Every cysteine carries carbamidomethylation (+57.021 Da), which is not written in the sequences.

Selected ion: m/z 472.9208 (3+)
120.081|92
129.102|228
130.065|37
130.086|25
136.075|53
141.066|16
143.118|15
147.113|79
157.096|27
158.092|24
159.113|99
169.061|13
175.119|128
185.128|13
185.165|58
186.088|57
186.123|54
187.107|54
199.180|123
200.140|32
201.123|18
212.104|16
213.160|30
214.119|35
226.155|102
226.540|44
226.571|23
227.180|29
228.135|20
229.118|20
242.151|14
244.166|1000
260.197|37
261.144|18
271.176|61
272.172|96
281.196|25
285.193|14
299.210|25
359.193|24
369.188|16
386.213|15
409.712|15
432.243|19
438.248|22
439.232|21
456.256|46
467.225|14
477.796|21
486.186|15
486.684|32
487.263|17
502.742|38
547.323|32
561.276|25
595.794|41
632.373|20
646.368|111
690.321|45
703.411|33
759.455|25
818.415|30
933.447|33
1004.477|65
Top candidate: LISVAN[Deamidated]KEEWAR - 0.99
Mods: deamidation on N6
Monoisotopic mass: 1415.7409 Da
Precursor mass error: -0.2 ppm
Share of listed intensity explained: 16%
Protein: Hydrogenase, Fe-only (Ferpe_0862, H9UBT3)
Protein positions: 601-612
Species: Fervidobacterium pennivorans
Matched peaks:
mz,ion
175.119,y1
199.180,a2
1004.477,y8
690.321,y5
595.794,y10^2
502.742,y8^2
933.447,y7
818.415,y6
561.276,y4
158.092,y1-17
409.712,y6^2
467.225,y7^2

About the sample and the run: Sample organism: Fervidobacterium pennivorans DSM 9078. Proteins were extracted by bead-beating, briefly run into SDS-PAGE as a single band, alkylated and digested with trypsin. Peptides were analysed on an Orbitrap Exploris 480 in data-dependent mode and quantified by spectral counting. Sample conditions: strain: DSM 9078; genome: CP003260. The protease here was trypsin. The measurements were made on Orbitrap Exploris 480.